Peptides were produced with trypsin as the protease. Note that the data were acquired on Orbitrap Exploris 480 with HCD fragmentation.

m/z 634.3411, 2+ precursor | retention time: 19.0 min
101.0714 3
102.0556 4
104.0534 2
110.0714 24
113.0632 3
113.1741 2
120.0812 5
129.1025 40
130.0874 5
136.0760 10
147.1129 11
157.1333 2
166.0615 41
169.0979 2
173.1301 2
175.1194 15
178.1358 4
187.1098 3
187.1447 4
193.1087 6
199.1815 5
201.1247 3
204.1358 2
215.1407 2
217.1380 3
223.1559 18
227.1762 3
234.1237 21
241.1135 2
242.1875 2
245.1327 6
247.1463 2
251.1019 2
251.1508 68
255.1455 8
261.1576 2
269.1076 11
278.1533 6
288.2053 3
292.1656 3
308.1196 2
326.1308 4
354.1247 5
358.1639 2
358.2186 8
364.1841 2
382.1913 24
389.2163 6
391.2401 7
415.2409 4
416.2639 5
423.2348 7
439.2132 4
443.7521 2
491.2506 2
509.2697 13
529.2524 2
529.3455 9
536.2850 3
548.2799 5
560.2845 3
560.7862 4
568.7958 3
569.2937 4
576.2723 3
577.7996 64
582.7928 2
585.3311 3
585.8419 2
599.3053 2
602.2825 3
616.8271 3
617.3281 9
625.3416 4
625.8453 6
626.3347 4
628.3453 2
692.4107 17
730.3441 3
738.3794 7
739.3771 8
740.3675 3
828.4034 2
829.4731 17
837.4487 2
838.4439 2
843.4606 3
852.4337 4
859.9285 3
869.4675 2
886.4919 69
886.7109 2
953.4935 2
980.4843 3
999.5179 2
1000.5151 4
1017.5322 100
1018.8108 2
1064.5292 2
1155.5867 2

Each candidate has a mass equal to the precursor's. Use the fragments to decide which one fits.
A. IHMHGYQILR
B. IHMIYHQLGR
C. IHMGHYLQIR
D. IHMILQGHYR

Best fit: C
Series b and y, matched ions: 13 for A, 8 for B, 17 for C and 8 for D.

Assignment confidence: 99%
Explained peaks:
Q immonium 101.0714
M immonium 104.0534
H immonium 110.0714
Y immonium 136.0760
y1 175.1194
a2 223.1559
HM-CO internal 241.1135
b2 251.1508
HM internal 269.1076
y2 288.2053
HMG internal 326.1308
b3-H2O 364.1841
b3 382.1913
y6(2+) 415.2409
y3 416.2639
b4 439.2132
y7(2+) 443.7521
y8(2+) 509.2697
y4 529.3455
a5 548.2799
b5 576.2723
y9(2+) 577.7996
parent-H2O(2+) 625.3416
parent-H2O(2+) iso1 625.8453
y5 692.4107
y6 829.4731
y7-NH3 869.4675
y7 886.4919
b8 980.4843
y8-NH3 1000.5151
y8 1017.5322